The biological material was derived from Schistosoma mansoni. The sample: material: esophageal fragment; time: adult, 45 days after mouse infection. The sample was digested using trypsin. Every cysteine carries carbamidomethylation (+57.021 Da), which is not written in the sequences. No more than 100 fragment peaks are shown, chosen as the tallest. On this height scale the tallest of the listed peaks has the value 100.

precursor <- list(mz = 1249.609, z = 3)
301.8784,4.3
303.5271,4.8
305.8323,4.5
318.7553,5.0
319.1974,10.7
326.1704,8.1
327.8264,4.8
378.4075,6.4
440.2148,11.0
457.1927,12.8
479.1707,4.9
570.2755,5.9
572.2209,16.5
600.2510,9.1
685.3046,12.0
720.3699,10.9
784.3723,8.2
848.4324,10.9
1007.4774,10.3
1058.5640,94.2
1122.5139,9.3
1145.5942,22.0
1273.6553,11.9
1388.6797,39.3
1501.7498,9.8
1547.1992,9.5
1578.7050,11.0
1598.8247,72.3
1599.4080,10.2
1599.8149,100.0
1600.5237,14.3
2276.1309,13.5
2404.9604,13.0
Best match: YSIGEACLIDPTEELVETQPIDQSPIQQCLATK
Confidence in the match: 90%
Modified residues: only the fixed ones
Molecular formula: C161H260N40O58S2
Theoretical neutral mass: 3745.8067 Da
Explained intensity: 74%
Bond coverage: 12 of 32
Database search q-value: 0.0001
Organism: Schistosoma mansoni
Precursor neutral mass: 3745.805 Da
Assigned peaks:
- y3, 319.20
- int IDP, 326.17
- int PTEE, 457.19
- int PTEEL, 570.28
- y6, 720.37
- y7, 848.43
- b9, 1007.48
- y9, 1058.56
- b10, 1122.51
- y10, 1145.59
- y11, 1273.66
- y12, 1388.68
- y13, 1501.75
- b14, 1578.71
- y14, 1598.82
- y14 isotope, 1599.81